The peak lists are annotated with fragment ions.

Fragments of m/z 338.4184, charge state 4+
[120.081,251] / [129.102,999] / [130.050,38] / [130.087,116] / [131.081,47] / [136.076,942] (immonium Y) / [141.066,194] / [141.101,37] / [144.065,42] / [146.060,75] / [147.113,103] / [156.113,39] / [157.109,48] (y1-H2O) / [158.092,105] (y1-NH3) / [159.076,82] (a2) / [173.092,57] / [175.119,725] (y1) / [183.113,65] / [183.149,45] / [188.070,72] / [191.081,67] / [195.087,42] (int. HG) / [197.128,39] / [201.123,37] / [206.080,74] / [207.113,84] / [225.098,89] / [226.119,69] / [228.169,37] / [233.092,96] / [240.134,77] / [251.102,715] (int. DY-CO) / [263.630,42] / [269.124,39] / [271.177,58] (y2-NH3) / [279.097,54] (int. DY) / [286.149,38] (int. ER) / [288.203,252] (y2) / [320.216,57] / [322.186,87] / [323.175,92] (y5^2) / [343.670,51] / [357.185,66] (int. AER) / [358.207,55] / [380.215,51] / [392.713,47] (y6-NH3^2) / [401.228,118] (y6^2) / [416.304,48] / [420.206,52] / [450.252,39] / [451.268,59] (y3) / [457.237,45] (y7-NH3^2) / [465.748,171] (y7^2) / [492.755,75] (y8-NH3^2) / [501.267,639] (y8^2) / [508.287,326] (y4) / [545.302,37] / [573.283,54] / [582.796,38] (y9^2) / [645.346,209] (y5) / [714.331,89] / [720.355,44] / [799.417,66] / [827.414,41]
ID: ADYAERHGYIR
Certainty: 0.99
Modifications: none; Elemental formula: C59H87N19O18; Theoretical neutral mass: 1349.6476 Da; Precursor error: -2.3 ppm; Matched intensity: 57%; Cleavages seen: 9 of 10; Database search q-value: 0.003; Observed mass: 1349.644 Da; Specificity: one end was not made by the enzyme; Residues the ladder does not order: A1-D2

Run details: Proteins were proteolysed with trypsin. Acquired on Q Exactive with HCD.